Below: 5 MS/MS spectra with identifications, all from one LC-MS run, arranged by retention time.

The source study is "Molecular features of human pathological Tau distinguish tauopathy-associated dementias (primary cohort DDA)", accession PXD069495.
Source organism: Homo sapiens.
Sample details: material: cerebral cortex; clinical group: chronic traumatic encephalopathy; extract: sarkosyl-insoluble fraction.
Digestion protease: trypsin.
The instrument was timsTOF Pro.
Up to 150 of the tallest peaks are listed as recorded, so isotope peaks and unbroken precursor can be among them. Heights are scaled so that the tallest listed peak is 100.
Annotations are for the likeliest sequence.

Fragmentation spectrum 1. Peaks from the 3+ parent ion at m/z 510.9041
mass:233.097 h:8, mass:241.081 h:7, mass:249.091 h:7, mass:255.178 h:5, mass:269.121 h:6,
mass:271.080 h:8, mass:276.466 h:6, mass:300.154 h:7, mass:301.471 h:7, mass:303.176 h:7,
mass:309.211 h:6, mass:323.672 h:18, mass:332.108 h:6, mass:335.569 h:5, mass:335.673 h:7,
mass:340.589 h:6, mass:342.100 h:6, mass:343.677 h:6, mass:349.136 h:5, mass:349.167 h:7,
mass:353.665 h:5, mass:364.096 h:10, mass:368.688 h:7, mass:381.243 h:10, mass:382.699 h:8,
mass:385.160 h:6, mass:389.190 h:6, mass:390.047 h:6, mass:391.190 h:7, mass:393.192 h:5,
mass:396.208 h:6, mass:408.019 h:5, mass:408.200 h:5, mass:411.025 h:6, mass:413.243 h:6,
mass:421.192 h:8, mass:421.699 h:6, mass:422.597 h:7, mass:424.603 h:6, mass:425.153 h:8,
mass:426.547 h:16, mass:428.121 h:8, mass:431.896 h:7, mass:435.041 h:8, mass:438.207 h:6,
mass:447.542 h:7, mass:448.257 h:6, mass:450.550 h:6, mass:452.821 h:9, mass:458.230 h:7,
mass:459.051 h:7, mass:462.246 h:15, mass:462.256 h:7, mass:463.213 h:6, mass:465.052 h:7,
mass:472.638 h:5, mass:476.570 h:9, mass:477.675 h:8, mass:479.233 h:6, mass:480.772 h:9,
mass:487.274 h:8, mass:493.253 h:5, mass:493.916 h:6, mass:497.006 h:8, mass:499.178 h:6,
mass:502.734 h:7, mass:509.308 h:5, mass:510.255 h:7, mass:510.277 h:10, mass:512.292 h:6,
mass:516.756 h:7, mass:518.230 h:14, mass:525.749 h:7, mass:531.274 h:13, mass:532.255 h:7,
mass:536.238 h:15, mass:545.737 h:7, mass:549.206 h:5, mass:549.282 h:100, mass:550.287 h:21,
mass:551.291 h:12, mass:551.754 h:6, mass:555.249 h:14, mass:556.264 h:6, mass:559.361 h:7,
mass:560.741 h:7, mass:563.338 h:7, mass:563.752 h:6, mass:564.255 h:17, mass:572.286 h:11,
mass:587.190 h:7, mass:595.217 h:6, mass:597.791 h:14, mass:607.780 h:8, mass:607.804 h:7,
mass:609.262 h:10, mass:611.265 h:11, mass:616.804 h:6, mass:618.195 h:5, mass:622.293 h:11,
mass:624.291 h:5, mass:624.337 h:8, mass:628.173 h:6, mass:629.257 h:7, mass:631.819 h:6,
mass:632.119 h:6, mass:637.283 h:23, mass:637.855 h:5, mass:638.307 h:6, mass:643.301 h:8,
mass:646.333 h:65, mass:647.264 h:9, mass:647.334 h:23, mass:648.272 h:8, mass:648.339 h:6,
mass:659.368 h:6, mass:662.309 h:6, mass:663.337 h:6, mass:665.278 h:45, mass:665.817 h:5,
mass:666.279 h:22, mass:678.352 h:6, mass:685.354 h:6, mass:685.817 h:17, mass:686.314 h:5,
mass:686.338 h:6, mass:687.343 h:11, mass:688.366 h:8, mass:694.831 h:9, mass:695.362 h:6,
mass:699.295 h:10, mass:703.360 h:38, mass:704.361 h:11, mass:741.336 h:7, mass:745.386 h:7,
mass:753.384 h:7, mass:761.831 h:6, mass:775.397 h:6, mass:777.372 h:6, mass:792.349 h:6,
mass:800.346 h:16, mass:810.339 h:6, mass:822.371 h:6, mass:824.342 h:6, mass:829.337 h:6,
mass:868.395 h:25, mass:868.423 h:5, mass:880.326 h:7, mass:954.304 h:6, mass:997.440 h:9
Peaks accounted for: 349.167: y2 +C[+71.0371]R; 462.246: y3 +I; 549.282: y4 +S; 646.333: y5 +P; 323.672: y5++; 703.360: y6 +G; 536.238: b4; 665.278: b5 +E; 531.274: y4-H2O; 532.255: y4-NH3; 685.354: y6-H2O; 686.338: y6-NH3; 389.190: b3-H2O; 518.230: b4-H2O; 647.264: b5-H2O; 810.339: b6-H2O; 637.283: a5; 550.287: y4 isotope; 551.291: y4 2nd isotope; 647.334: y5 isotope; 648.339: y5 2nd isotope; 666.279: b5 isotope; 704.361: y6 isotope
Match: KDYEEYGPSIC[+71.0371]R, 99%
Mods: propionamide on C11
Explained intensity: 34%
Bond coverage: 7 of 11
Source protein: Actin-related protein 3B (ACTR3B, Q9P1U1)
Stretches of unproven order: K1-E4, C11-R12

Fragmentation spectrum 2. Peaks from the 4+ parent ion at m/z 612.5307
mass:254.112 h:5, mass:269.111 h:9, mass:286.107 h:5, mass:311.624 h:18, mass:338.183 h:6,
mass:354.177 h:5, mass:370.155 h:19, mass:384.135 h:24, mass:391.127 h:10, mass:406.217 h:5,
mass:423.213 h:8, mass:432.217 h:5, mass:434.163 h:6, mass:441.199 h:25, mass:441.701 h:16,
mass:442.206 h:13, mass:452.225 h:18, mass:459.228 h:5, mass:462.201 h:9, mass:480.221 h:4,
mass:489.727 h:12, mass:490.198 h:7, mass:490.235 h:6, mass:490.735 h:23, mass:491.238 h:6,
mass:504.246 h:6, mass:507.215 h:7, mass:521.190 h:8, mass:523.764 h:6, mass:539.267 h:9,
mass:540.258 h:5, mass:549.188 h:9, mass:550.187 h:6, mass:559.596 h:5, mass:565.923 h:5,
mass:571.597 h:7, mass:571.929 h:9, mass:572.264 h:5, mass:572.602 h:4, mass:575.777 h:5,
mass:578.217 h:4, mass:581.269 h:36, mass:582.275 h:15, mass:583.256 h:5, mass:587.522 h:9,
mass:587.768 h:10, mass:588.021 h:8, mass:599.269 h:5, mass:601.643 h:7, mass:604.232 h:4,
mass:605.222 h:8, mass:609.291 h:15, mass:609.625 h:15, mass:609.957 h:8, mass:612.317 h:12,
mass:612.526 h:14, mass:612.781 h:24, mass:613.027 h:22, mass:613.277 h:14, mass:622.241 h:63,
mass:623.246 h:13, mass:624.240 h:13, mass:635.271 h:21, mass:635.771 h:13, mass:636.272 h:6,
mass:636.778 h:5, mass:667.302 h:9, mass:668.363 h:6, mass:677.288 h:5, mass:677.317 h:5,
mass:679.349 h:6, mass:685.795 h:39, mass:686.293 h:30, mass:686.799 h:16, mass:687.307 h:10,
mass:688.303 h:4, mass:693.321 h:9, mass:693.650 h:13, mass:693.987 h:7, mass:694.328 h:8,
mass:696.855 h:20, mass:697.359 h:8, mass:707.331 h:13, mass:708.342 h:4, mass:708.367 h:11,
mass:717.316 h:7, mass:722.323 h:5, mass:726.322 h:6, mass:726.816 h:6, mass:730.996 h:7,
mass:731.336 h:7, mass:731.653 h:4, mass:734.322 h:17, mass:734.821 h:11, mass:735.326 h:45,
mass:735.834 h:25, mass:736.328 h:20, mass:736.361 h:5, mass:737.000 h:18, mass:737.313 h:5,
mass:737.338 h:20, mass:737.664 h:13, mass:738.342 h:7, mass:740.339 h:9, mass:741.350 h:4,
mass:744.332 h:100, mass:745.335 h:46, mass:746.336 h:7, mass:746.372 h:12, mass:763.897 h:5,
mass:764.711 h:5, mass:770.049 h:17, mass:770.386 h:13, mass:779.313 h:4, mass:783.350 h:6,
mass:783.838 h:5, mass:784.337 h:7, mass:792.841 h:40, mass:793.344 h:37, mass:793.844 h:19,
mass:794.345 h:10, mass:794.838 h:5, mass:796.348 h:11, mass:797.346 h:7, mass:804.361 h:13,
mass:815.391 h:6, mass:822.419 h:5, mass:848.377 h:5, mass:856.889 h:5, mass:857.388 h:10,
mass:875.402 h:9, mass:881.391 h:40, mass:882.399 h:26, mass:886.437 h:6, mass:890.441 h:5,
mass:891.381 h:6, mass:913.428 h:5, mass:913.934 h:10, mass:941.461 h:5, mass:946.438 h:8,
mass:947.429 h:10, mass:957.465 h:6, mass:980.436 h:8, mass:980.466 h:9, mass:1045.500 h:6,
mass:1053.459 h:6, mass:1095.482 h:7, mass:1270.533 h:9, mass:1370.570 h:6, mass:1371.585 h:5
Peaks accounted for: 338.183: y2 +YR; 452.225: y3 +N; 581.269: y4 +E; 744.332: y5 +Y; 881.391: y6 +H; 441.199: y6++; 980.466: y7 +V; 490.735: y7++; 1095.482: y8 +D; 635.271: y9++ +C[+71.0371]; 685.795: y10++ +T; 792.841: y12++ +DV; 856.889: y13++ +K; 571.597: y13+++; 913.428: y14++ +L; 609.291: y14+++; 693.321: y16+++ +HD; 737.000: y17+++ +M; 370.155: b3 +THM; 507.215: b4 +H; 254.112: b4++; 622.241: b5 +D; 311.624: b5++; 735.326: b6 +L; 432.217: b7++ +K; 489.727: b8++ +D; 539.267: b9++ +V; 734.322: b12++ +TC[+71.0371]D; 726.322: y5-H2O; 677.288: y10-NH3++; 783.838: y12-H2O++; 784.337: y12-NH3++; 848.377: y13-NH3++; 604.232: b5-H2O; 717.316: b6-H2O; 423.213: b7-H2O++; 707.331: a6; 612.526: prec++++; 384.135: internal-MHD; 391.127: internal-TC[+71.0371]D; 490.198: internal-DVTC[+71.0371]; 521.190: internal-HMHD; 441.701: y6++ isotope; 442.206: y6++ 2nd isotope; 491.238: y7++ isotope; 571.929: y13+++ isotope; 572.264: y13+++ 2nd isotope; 572.602: y13+++ 3rd isotope; 582.275: y4 isotope; 609.625: y14+++ isotope; 609.957: y14+++ 2nd isotope; 612.781: prec++++ isotope; 613.027: prec++++ 2nd isotope; 613.277: prec++++ 3rd isotope; 623.246: b5 isotope; 635.771: y9++ isotope; 636.272: y9++ 2nd isotope; 636.778: y9++ 3rd isotope; 686.293: y10++ isotope; 686.799: y10++ 2nd isotope; 687.307: y10++ 3rd isotope; 693.650: y16+++ isotope; 693.987: y16+++ 2nd isotope; 734.821: b12++ isotope; 736.328: b6 isotope; 737.338: y17+++ isotope; 745.335: y5 isotope; 746.336: y5 2nd isotope; 793.344: y12++ isotope; 793.844: y12++ 2nd isotope; 794.345: y12++ 3rd isotope; 857.388: y13++ isotope; 882.399: y6 isotope; 913.934: y14++ isotope
Match: THMHDLKDVTC[+71.0371]DVHYENYR, 99%
Mods: propionamide on C11
Explained intensity: 68%
Bond coverage: 16 of 18
Source protein: Septin-5 (SEPTIN5, Q99719)
Stretches of unproven order: T1-H2, Y18-R19

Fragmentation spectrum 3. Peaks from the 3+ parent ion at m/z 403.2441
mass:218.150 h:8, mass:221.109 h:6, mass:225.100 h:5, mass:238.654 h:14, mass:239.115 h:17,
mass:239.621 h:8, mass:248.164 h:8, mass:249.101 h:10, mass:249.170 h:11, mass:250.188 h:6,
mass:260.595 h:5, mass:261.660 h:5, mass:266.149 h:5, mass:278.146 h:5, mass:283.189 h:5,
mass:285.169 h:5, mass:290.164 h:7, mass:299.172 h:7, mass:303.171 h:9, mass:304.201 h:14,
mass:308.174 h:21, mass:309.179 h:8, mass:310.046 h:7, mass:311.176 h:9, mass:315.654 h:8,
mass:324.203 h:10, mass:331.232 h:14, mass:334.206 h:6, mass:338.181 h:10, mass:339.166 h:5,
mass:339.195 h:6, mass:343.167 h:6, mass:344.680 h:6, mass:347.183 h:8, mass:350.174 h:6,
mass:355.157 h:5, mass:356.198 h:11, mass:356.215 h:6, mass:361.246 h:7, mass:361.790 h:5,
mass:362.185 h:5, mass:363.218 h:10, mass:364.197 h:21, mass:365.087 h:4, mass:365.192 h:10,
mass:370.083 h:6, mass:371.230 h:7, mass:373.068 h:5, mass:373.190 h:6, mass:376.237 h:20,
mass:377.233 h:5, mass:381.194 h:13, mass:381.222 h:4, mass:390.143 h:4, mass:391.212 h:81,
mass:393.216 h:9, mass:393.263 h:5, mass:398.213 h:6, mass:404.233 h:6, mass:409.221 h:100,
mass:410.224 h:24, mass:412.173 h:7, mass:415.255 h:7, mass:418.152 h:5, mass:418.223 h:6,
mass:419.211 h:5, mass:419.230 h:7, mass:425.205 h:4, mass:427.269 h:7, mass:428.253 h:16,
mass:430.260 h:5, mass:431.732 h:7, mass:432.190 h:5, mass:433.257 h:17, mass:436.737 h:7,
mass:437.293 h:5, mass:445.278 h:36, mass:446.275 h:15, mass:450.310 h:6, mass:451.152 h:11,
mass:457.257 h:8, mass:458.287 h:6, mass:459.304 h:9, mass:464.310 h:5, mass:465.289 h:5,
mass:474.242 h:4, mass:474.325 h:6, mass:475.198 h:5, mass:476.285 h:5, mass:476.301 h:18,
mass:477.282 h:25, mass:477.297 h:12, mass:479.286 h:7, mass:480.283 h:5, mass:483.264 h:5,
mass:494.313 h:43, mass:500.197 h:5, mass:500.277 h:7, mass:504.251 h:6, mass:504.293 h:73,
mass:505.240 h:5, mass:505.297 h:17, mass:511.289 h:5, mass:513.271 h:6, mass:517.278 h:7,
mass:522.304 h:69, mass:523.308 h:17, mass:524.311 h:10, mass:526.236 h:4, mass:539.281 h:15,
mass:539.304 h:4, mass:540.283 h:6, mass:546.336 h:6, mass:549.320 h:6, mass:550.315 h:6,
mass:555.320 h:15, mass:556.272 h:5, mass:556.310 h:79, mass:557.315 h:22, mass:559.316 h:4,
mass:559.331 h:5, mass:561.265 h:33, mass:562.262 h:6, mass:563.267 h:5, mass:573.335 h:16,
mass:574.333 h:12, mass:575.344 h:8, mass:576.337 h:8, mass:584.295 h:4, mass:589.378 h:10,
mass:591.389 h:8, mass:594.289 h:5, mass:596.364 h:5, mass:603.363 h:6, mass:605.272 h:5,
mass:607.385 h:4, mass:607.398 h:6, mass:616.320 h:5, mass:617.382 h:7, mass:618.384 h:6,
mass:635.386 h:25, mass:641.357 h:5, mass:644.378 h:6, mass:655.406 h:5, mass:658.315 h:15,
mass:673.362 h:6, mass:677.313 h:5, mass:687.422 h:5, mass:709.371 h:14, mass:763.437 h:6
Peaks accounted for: 218.150: y2 +AK; 331.232: y3 +L; 445.278: y4 +N; 573.335: y5 +Q; 308.174: b3 +GIH; 409.221: b4 +T; 522.304: b5 +L; 261.660: b5++; 635.386: b6 +L; 763.437: b7 +Q; 427.269: y4-H2O; 428.253: y4-NH3; 556.310: y5-NH3; 290.164: b3-H2O; 391.212: b4-H2O; 504.293: b5-H2O; 617.382: b6-H2O; 381.222: a4; 494.313: a5; 239.115: internal-HT; 299.172: internal-NLA; 309.179: b3 isotope; 410.224: b4 isotope; 505.297: b5-H2O isotope; 523.308: b5 isotope; 524.311: b5 2nd isotope; 557.315: y5-NH3 isotope; 618.384: b6-H2O isotope
Match: GIHTLLQNLAK, 99%
Mods: none
Explained intensity: 45%
Bond coverage: 7 of 10
Source protein: BDNF/NT-3 growth factors receptor (NTRK2, Q16620)
Stretches of unproven order: G1-H3, A10-K11

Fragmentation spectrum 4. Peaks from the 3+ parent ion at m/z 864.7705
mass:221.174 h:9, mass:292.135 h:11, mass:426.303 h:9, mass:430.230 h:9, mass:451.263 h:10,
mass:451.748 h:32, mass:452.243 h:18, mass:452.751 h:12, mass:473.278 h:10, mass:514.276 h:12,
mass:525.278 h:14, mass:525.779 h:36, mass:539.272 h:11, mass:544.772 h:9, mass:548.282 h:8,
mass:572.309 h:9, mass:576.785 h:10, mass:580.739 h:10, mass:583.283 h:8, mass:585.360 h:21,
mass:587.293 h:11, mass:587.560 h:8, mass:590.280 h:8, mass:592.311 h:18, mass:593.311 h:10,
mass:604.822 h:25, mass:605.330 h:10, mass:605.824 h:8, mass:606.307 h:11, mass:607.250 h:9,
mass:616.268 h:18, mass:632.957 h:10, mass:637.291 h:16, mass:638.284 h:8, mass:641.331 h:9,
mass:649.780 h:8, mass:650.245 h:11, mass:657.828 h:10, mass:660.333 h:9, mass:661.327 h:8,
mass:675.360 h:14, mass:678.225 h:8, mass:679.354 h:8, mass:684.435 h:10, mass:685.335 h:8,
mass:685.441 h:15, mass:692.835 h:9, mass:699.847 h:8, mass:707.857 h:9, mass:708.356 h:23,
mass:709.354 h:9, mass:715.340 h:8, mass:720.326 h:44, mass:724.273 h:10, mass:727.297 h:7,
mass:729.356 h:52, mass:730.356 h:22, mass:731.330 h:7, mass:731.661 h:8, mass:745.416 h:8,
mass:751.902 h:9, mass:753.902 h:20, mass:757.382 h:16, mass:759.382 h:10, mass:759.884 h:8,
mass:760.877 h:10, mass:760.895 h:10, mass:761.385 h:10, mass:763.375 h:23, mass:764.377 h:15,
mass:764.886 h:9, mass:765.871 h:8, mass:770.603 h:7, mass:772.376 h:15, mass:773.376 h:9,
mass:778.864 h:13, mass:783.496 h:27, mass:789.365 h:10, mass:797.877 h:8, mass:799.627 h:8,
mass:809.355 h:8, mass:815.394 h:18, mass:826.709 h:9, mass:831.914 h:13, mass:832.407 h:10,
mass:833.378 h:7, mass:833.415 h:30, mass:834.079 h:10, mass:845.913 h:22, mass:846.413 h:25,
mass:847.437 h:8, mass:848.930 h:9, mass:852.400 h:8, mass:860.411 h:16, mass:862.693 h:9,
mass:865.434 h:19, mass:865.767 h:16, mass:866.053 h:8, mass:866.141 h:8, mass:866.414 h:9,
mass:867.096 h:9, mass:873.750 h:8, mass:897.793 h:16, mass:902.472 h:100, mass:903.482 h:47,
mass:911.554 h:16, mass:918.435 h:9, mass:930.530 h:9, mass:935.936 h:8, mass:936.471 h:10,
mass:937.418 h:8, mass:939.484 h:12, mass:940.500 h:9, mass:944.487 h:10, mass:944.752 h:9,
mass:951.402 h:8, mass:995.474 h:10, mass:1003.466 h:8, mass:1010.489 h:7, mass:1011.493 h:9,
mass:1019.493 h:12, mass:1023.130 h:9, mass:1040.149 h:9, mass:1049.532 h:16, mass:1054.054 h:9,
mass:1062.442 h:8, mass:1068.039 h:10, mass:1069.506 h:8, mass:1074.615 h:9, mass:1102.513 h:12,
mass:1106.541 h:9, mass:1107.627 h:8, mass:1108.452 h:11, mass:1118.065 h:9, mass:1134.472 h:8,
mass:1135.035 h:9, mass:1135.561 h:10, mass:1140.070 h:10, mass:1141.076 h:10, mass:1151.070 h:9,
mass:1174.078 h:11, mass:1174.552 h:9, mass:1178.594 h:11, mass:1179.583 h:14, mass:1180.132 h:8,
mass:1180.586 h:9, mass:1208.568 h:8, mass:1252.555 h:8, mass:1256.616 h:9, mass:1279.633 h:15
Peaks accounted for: 592.311: y5; 902.472: y8 +PNV; 451.748: y8++; 1049.532: y9 +F; 525.278: y9++; 1178.594: y10 +E; 1279.633: y11 +T; 616.268: b5; 729.356: b6 +I; 939.484: b8 +PI; 707.857: b12++; 772.376: b13++ +E; 845.913: b14++ +F; 763.375: b13-H2O++; 1179.583: b20-NH3++; 685.335: internal-PNVVQM[+15.9949]; 593.311: y5 isotope; 730.356: b6 isotope; 846.413: b14++ isotope; 903.482: y8 isotope
Match: TYHDVIPISC[+71.0371]LTEFPNVVQM[+15.9949]AK, 90%
Mods: propionamide on C10 and oxidation on M20
Explained intensity: 25%
Bond coverage: 8 of 21
Source protein: Rap1 GTPase-activating protein 1 (RAP1GAP, P47736)
Stretches of unproven order: T1-V5, P7-I8, S9-L11, P15-V17, V18-K22

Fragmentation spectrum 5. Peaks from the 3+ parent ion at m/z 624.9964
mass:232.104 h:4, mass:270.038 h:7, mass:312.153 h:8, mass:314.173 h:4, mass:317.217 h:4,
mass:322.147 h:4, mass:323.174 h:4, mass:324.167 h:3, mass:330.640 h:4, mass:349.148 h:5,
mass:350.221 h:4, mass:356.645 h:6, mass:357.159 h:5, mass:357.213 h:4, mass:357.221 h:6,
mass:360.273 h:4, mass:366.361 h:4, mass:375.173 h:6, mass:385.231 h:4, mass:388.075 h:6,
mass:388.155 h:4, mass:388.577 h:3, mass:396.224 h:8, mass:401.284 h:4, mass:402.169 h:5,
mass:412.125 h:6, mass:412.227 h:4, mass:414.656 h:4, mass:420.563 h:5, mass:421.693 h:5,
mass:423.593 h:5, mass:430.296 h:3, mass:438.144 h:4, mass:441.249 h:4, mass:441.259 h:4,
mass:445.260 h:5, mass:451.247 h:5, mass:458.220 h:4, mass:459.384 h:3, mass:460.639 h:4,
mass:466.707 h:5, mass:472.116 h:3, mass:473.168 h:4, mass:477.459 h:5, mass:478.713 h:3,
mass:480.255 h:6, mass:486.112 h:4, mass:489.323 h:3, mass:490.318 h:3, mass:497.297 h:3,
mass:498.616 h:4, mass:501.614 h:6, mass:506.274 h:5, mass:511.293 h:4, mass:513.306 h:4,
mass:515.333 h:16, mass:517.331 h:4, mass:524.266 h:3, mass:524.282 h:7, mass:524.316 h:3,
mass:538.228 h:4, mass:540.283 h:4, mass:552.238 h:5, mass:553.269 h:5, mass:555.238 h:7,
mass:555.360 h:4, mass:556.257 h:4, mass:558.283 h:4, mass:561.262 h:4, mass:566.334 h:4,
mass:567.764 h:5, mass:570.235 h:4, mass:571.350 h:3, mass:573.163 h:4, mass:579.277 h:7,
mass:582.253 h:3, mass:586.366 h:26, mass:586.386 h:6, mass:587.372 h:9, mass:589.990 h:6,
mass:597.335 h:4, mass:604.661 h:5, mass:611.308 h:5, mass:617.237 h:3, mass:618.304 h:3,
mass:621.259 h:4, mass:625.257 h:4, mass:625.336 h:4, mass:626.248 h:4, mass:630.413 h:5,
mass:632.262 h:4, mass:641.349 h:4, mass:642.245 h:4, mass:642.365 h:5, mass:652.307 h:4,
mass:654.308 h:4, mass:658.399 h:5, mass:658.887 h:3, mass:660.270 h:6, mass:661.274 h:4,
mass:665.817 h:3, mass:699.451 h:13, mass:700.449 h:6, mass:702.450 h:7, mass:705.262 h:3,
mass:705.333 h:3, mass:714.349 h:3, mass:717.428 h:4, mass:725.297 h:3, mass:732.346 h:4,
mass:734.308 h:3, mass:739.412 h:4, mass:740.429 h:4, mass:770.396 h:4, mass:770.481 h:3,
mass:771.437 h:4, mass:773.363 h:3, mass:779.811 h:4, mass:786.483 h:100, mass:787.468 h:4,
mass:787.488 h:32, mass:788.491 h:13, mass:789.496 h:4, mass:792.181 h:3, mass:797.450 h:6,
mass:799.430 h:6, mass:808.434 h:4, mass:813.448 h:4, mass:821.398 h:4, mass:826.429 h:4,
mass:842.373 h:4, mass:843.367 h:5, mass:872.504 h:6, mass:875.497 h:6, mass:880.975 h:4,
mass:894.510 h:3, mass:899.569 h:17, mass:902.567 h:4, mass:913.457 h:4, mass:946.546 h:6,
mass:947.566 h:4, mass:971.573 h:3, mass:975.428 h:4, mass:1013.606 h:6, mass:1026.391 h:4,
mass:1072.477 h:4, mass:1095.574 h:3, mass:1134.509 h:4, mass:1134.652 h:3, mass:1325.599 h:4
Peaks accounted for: 401.284: y3 +IIR; 515.333: y4 +N; 586.366: y5 +A; 699.451: y6 +L; 786.483: y7 +S; 899.569: y8 +I; 1013.606: y9 +N; 506.274: y13+++; 660.270: b5; 385.231: y7-NH3++; 642.245: b5-H2O; 842.373: b7-H2O; 843.367: b7-NH3; 357.159: internal-C[+71.0371]VT-H2O; 375.173: internal-C[+71.0371]VT; 587.372: y5 isotope; 661.274: b5 isotope; 700.449: y6 isotope; 787.488: y7 isotope; 788.491: y7 2nd isotope; 789.496: y7 3rd isotope
Match: NELEC[+71.0371]VTNISLANIIR, 99%
Mods: propionamide on C5
Explained intensity: 34%
Bond coverage: 9 of 15
Source protein: Actin-binding protein WASF1 (WASF1, Q92558)
Stretches of unproven order: N1-L3, E4-C5, V6-T7, I14-R16